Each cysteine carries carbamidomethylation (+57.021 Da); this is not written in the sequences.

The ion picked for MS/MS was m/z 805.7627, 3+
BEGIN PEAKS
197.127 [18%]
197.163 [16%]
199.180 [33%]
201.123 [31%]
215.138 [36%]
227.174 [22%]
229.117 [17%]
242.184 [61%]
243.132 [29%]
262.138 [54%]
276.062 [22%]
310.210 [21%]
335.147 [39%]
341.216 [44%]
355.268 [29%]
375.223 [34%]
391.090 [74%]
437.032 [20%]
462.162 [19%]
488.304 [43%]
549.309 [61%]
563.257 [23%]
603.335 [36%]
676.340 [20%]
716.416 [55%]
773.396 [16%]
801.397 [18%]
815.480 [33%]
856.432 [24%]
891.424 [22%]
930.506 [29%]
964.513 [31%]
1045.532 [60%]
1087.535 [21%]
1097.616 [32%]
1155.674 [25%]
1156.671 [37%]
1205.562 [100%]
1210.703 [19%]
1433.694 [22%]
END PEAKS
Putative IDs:
- LKIEKELQDICDDVLDLLDK: 99%
Molecular formula: C105H179N25O37S
Calculated monoisotopic mass: 2414.2614 Da
Mass error: +2.0 ppm
Backbone bonds with an ion: 12 of 19
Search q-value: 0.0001
Residues whose order the peaks leave open: L1-K2, E4-D9, D19-K20
Fragment annotation: [(262.14, "y(2)"), (375.22, "y(3)"), (488.30, "y(4)"), (603.34, "y(5)"), (716.42, "y(6)"), (815.48, "y(7)"), (930.51, "y(8)"), (1045.53, "y(9)"), (1205.56, "y(10)"), (1087.54, "y(18)++"), (242.18, "b(2)"), (355.27, "b(3)"), (1097.62, "b(9)"), (549.31, "b(9)++"), (1210.70, "b(10)"), (199.18, "internal LL-CO"), (201.12, "internal DI-CO"), (215.14, "internal IE-CO"), (227.17, "internal LL"), (229.12, "internal DI"), (243.13, "internal IE"), (276.06, "internal CD"), (391.09, "internal CDD")]

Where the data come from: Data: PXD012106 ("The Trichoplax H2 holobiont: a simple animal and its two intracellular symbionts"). Sample species: Trichoplax sp. H2. Sample details: material: whole animals. The peptides come from proteins digested with trypsin. Precursors were fragmented using HCD; instrument: Q Exactive.